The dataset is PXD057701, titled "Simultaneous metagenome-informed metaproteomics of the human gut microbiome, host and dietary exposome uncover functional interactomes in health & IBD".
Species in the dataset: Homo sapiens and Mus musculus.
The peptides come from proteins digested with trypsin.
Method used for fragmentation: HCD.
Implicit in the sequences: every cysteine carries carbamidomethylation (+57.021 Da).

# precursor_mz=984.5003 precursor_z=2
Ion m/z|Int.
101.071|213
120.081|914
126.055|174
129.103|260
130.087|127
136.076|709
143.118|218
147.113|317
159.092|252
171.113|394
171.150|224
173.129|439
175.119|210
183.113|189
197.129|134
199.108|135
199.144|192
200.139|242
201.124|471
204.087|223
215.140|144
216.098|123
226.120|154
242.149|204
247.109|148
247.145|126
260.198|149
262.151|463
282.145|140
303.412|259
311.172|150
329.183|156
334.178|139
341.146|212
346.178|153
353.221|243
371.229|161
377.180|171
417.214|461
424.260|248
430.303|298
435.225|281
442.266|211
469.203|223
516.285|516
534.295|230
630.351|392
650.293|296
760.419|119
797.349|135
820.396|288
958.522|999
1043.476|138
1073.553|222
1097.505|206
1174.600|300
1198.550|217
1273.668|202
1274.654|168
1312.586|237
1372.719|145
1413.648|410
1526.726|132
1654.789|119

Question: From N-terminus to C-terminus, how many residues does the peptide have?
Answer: It has 18 residues.

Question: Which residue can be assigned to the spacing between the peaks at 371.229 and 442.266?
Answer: Delta = 71.037; match: alanine (A) (residue mass 71.037).

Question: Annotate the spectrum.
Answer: imm Y 136.08; b2 201.12; y2 262.15; a2 173.13; y12 1413.65; y5 650.29; y7 820.40; b5-H2O 424.26; b4-H2O 353.22; y11 1312.59; y10 1198.55; b5 442.27; y1 175.12; y9 1097.51; int IGA 242.15; b2-H2O 183.11; y3 377.18; b4 371.23; int ITN 329.18; int ITN-H2O 311.17; y13 1526.73; y15 1654.79

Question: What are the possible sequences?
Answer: SIIGAITNTNYGICLDSR
Chance of being right: 99%
Other possibilities: none close
Probable co-eluting peptide: AVYTVVNDPDQQFVVVTDPTTNDGILK, 3+, precursor 983.51. Ions: y1 147.11; b2 171.11; y2 260.20; b3 334.18; y4 430.30; b4 435.23; b5 534.30; y7 760.42; y9 958.52; y10 1073.55; y11 1174.60; y12 1273.67